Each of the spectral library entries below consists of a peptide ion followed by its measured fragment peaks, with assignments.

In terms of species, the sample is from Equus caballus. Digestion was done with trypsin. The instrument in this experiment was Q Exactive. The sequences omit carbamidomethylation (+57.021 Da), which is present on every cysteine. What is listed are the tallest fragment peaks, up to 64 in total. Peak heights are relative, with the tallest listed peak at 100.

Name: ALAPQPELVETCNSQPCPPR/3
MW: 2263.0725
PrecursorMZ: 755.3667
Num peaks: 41
133.043 11 Imm-C(cam)
136.076 22
147.113 5
157.134 24 a2
175.119 21 y1
181.097 4
185.129 30 b2
198.124 7 internal PQ-CO
199.108 6 internal PE-CO
203.139 2
216.098 3 internal SQ
226.119 46 internal PQ
227.103 20 internal PE
228.135 6
230.096 6 internal PC-CO
256.166 7 b3
258.091 8 internal PC
262.086 6 internal TC
272.172 8 y2
275.081 8 internal CN
297.156 6 internal APQ
340.186 22 internal PEL
352.198 16 y3-NH3
369.224 43 y3
373.209 11
411.261 4
439.254 8 internal PELV
452.216 5 internal PQPE
454.267 10
481.277 4 b5
529.256 6 y4
565.297 7 internal PQPEL
568.300 4 internal PELVE
600.343 4
626.309 100 y5
664.367 11 internal PQPELV
737.342 4 y6-NH3
820.455 4 b8
829.392 6
841.403 9 y7
955.444 10 y8
Estimated confidence: very strong, 99%

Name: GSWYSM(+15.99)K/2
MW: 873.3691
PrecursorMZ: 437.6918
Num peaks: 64
130.065 19
130.087 8 y1-NH3
132.081 18
136.076 24 Imm-Y
141.066 5
144.077 3
145.061 8 b2
147.113 15 y1
152.034 12
154.050 4
156.077 58
158.092 5
159.092 100 Imm-W
160.076 3
169.061 21
170.060 24
171.076 4
173.129 3
175.119 18
182.129 8
183.113 3
186.087 12
187.087 9
187.144 8
201.123 4
203.139 6
207.113 11
211.087 3
211.108 3
215.139 4
219.149 3
226.119 3
228.134 3
230.150 9 y2-CH4SO
235.075 3
235.108 9
238.082 4
246.124 7
255.145 13
274.119 5
294.148 10 y2
300.192 8
305.129 3
313.130 7 b3-H2O
316.129 3
317.182 16 y3-CH4SO
322.155 5
334.176 3
356.193 8
357.156 3 y5-NH3(2+)
381.180 18 y3
417.214 7
435.225 3
455.262 5
462.235 4
480.245 25 y4-CH4SO
517.287 3
526.233 3 y4-H2O
544.244 17 y4
599.278 4
645.358 4
650.290 4
666.325 6 y5-CH4SO
730.318 3 y5
Estimated confidence: very strong, 99%